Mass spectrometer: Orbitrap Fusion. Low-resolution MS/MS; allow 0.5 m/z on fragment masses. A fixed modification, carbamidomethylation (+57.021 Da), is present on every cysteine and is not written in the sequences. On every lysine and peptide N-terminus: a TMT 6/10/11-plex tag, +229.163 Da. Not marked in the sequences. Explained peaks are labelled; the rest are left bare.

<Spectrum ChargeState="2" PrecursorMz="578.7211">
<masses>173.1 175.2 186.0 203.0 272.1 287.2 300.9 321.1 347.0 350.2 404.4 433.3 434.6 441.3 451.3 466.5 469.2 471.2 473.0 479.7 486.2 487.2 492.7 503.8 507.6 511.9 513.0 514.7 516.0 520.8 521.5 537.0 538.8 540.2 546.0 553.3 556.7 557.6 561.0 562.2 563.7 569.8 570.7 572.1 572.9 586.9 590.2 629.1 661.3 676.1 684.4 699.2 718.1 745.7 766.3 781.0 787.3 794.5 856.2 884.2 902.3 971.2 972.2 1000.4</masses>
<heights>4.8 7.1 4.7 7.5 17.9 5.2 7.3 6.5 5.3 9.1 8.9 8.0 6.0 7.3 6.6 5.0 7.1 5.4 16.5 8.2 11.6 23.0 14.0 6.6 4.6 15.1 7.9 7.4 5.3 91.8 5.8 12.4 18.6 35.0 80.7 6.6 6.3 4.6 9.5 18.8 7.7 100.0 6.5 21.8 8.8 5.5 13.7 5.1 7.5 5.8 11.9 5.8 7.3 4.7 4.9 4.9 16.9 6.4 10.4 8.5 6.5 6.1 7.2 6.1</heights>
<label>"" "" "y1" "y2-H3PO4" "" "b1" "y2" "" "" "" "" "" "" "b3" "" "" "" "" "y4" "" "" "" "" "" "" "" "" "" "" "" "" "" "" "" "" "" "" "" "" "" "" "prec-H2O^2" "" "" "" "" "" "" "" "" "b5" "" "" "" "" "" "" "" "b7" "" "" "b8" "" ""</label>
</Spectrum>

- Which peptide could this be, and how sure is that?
  GPGENGDDS[Phospho]
Reliability: 98%

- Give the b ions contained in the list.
  b1, b3, b5, b7 and b8.